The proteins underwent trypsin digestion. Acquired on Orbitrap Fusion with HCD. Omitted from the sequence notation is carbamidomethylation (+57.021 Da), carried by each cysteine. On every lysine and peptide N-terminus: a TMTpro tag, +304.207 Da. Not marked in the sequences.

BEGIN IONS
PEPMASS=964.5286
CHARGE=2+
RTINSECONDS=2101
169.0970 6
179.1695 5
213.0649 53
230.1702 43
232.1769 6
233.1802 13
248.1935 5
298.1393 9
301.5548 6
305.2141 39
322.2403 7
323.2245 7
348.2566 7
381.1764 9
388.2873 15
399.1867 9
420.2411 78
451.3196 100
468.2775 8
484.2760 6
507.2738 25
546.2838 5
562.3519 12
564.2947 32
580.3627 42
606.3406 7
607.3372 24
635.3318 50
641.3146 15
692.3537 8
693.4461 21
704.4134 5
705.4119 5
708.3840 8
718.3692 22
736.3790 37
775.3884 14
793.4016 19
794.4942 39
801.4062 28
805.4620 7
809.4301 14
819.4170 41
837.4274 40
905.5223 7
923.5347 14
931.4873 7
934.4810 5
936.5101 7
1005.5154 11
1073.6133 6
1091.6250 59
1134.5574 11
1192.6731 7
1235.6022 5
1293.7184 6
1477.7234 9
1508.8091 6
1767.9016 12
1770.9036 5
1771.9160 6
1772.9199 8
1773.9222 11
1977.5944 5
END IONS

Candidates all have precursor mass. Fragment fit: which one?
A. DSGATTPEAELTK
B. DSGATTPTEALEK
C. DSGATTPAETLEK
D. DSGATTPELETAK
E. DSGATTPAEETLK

Option C, DSGATTPAETLEK. Series b and y, matched ions: 15 for A, 16 for B, 20 for C, 13 for D and 17 for E.

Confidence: 0.99
Peak assignments: y1 451.3196, y2 580.3627, y3 693.4461, y4 794.4942, y5 923.5347, y7 1091.6250, y8 1192.6731, y9 1293.7184, y12 1508.8091, b1 420.2411, b2 507.2738, b3 564.2947, b4 635.3318, b5 736.3790, b6 837.4274, b7 934.4810, b8 1005.5154, b9 1134.5574, b10 1235.6022, b12 1477.7234, y2-18 562.3519, y5-18 905.5223, y7-18 1073.6133, b3-18 546.2838, b5-18 718.3692, b6-18 819.4170, a4 607.3372, a5 708.3840, a6 809.4301, int. PA 169.0970, int. PAE 298.1393, int. TPAE 399.1867, int. PAETLE 641.3146, tag ion 305.2141